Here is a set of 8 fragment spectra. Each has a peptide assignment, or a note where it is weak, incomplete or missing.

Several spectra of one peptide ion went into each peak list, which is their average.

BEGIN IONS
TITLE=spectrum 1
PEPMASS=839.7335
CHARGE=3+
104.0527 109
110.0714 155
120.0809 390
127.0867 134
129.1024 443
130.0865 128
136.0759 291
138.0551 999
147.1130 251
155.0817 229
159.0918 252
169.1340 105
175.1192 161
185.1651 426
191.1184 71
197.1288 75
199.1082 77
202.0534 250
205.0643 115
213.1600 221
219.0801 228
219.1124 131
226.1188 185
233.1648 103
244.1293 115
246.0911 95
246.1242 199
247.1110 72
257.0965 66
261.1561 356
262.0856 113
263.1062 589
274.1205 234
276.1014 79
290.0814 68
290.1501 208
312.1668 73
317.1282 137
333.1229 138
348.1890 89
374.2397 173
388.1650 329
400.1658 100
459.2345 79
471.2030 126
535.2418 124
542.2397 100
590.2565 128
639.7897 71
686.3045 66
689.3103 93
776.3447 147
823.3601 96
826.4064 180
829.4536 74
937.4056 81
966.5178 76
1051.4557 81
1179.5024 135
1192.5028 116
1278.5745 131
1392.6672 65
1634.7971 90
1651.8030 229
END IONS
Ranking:
1. AM[Oxidation]GGMAAFIPSKDEEHNNQVLNK (strong)
Explained peaks: 104.05: immonium M, 110.07: immonium H, 120.08: immonium F, 129.10: y1-18, 130.09: y1-17, 147.11: y1, 155.08: b2-64, 219.08: b2, 244.13: y2-17, 246.09: GGM internal, 261.16: y2, 262.09: M[Oxidation]GG internal, 274.12: MAA internal, 276.10: b3, 290.15: AAF internal, 317.13: GGMA internal, 333.12: b4, 374.24: y3, 400.17: b5-64, 471.20: b6-64, 542.24: b7-64, 686.30: PSKDEE internal, 689.31: b8-64, 776.34: b15^2, 826.41: y14^2, 829.45: y7, 966.52: y8, 1651.80: y14

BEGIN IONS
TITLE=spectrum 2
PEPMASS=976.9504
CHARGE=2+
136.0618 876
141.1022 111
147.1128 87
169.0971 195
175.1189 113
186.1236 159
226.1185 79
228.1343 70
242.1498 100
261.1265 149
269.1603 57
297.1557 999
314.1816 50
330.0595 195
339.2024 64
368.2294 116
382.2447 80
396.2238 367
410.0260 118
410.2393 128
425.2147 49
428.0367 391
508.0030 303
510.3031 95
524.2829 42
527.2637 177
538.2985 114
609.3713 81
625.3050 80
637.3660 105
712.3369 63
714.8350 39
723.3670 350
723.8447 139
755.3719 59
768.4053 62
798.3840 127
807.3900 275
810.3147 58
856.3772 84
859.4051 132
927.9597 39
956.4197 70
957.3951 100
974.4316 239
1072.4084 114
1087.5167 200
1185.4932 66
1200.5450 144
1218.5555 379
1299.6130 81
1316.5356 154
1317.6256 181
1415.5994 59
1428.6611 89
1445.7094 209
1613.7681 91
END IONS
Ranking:
1. AGLPAQVMIDFSHANSS[Phospho]K (weak)
2. AGLPAQVMIDFSHANS[Phospho]SK (very weak)
3. AGLPAQVMIDFS[Phospho]HANSSK (very weak)
Explained peaks, assuming the first: 147.11: y1, 242.15: b3, 297.16: PAQ internal, 339.20: b4, 382.24: a5, 396.22: PAQV internal, 410.24: b5, 510.30: a6, 527.26: PAQVM internal, 538.30: b6, 609.37: a7, 625.31: y6-98, 637.37: b7, 712.34: y7-98, 768.41: b8, 807.39: y15-98^2, 810.31: y7, 856.38: y15^2, 859.41: y8-98, 927.96: precursor-98^2, 974.43: y9-98, 1072.41: y9, 1087.52: y10-98, 1185.49: y10, 1218.56: y11-98, 1316.54: y11, 1317.63: y12-98, 1415.60: y12, 1613.77: y15-98

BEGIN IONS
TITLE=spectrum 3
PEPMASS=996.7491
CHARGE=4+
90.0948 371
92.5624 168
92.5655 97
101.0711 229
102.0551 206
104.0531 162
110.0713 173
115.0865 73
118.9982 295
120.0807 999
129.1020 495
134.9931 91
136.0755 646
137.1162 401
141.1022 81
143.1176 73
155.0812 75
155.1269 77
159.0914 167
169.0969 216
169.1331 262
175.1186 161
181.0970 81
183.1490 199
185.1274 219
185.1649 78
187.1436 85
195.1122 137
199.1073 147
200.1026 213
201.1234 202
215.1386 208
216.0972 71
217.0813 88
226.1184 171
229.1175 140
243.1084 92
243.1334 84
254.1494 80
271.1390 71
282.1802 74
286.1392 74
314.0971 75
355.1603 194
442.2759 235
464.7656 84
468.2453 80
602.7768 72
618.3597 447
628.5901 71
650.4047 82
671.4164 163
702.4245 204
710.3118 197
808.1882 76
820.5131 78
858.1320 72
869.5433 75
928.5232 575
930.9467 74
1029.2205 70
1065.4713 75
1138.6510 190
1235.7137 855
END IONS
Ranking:
1. AAFEQYPQEIAC[Carbamidomethyl]IIVEPVAGN[Deamidated]MNCVPPLPEFLPGLR (very weak)
2. AAFEQYPQEIAC[Carbamidomethyl]IIVEPVAGNMN[Deamidated]CVPPLPEFLPGLR (very weak)
Explained peaks, assuming the first: 101.07: immonium Q, 102.06: immonium E, 104.05: immonium M, 115.09: a2, 120.08: immonium F, 136.08: immonium Y, 175.12: y1, 355.16: PQE internal, 442.28: y4, 464.77: y8^2, 468.25: PQEI internal, 618.36: y11^2, 702.42: y6, 710.31: b6, 928.52: y8, 1138.65: y10, 1235.71: y11

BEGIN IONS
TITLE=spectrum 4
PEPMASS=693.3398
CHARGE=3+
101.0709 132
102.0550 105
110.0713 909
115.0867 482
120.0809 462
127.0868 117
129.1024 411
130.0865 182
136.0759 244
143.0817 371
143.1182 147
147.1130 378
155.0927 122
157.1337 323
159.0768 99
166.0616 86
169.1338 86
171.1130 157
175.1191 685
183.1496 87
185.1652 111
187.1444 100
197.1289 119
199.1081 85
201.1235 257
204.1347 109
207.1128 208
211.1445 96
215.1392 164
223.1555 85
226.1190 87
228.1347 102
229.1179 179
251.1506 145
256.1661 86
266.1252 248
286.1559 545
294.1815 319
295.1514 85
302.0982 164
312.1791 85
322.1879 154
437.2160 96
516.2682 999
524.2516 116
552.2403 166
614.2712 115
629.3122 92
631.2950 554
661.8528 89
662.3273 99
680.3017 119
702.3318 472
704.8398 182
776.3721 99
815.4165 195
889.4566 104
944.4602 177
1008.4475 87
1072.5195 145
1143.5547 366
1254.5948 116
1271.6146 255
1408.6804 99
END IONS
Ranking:
1. AAIDN[Deamidated]AIHQAQELAN[Deamidated]GFHR (very strong)
Explained peaks: 101.07: immonium Q, 102.06: immonium E, 110.07: immonium H, 115.09: a2, 120.08: immonium F, 143.08: b2, 175.12: y1, 201.12: ID-28 internal, 223.16: IH-28 internal, 229.12: ID internal, 251.15: IH internal, 256.17: b3, 266.13: HQ internal, 295.15: y2-17, 302.10: DN[Deamidated]A internal, 312.18: y2, 322.19: AIH internal, 437.22: N[Deamidated]AIH internal, 516.27: y4, 614.27: y5-17, 631.30: y5, 702.33: y6, 704.84: y12^2, 815.42: y7, 944.46: y8, 1072.52: y9, 1143.55: y10, 1254.59: y11-17, 1271.61: y11, 1408.68: y12

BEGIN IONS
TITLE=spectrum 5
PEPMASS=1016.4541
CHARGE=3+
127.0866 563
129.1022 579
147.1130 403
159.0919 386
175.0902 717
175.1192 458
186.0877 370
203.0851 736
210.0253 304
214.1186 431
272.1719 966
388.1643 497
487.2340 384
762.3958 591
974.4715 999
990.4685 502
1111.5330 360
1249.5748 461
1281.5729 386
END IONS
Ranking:
1. AMANVGEMTLM[Oxidation]SHFAEAEHPDGISGAMAR (weak)
2. AMANVGEM[Oxidation]TLMSHFAEAEHPDGISGAMAR (weak)
Explained peaks, assuming the first: 175.09: a2, 175.12: y1, 186.09: AN internal, 203.09: b2, 214.12: NV internal, 388.16: b4, 487.23: b5, 762.40: y8, 974.47: y10, 1111.53: y11

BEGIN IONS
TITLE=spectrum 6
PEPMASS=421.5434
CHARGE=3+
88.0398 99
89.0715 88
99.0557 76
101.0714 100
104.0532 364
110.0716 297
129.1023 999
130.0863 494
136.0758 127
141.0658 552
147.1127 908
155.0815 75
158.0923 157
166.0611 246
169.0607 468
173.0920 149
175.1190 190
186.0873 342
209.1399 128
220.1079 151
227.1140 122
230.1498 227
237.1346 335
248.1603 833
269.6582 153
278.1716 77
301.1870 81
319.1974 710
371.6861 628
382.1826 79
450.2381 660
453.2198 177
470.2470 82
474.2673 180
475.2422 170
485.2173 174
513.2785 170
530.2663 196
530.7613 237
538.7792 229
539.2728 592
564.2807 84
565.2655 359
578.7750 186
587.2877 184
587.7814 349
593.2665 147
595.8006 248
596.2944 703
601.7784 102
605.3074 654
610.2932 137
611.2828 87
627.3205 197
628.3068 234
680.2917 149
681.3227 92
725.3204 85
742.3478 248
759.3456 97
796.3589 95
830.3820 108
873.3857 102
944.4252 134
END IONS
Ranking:
1. ANQRLDN[Deamidated]MATK (very strong)
Explained peaks: 88.04: immonium D, 101.07: immonium Q, 104.05: immonium M, 129.10: y1-18, 130.09: y1-17, 147.11: y1, 155.08: AT-18 internal, 158.09: a2, 169.06: b2-17, 173.09: AT internal, 186.09: b2, 227.11: b4-17^2, 230.15: y2-18, 248.16: y2, 301.19: y3-18, 319.20: y3, 450.24: y4, 453.22: b4-17, 470.25: b4, 475.24: y8^2, 513.28: QRLD internal, 530.27: y9-18^2, 530.76: y9-17^2, 539.27: y9^2, 565.27: y5, 587.29: y10-18^2, 587.78: y10-17^2, 596.29: y10^2, 680.29: y6, 796.36: b7-17, 944.43: b8

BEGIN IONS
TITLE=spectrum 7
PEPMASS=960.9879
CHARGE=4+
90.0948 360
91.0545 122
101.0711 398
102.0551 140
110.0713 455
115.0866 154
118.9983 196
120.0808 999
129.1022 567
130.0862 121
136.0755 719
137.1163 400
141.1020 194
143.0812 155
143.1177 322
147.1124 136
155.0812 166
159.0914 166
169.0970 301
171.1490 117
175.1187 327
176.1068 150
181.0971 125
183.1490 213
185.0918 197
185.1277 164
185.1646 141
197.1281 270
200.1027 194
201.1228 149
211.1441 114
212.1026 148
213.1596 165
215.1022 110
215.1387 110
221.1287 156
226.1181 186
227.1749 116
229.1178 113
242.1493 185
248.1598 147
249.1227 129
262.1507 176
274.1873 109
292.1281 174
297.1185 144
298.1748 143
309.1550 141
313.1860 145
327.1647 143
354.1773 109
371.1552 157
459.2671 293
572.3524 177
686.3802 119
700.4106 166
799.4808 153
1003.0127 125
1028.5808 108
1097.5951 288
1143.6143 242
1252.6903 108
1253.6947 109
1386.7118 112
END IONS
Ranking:
1. AAATTVNGGTVHFKGEVVNAACAVDAGSVDQTVQLGQVR (strong)
Explained peaks: 101.07: immonium Q, 102.06: immonium E, 110.07: immonium H, 115.09: a2, 120.08: immonium F, 143.08: b2, 175.12: y1, 274.19: y2, 313.19: VVN internal, 459.27: y4, 572.35: y5, 700.41: y6, 799.48: y7, 1028.58: y9, 1143.61: y10

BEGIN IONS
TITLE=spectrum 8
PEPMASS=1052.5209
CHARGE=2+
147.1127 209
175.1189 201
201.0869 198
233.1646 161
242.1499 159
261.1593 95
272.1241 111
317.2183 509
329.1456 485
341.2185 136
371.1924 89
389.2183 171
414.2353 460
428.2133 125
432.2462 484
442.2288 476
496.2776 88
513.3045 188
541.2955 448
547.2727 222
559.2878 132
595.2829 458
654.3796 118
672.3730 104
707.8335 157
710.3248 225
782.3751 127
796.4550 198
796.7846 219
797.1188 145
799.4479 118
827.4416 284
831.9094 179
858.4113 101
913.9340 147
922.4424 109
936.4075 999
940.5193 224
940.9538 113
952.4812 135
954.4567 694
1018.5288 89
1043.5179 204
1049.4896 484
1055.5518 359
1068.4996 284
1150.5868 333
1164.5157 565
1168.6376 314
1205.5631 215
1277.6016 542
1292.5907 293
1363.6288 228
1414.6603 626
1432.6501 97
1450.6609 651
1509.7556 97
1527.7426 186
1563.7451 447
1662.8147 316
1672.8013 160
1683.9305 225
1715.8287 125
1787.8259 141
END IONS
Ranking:
1. AEAGIVISASHNPFYDN[Deamidated]GIK (very strong)
Explained peaks: 147.11: y1, 201.09: b2, 242.15: AGI internal, 272.12: b3, 317.22: y3, 329.15: b4, 341.22: AGIV internal, 371.19: EAGI internal, 414.24: y4-18, 432.25: y4, 442.23: b5, 513.30: a6, 541.30: b6, 547.27: y5, 654.38: b7, 782.38: y14^2, 831.91: y15^2, 952.48: y18^2, 954.46: y8, 1018.53: b11-18, 1043.52: precursor-18^2, 1068.50: y9, 1150.59: b12, 1205.56: y10, 1292.59: y11, 1363.63: y12, 1432.65: y13-18, 1450.66: y13, 1563.75: y14, 1662.81: y15, 1672.80: b16, 1787.83: b17

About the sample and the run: Material from Escherichia coli was analysed. Peptide fragmentation: HCD.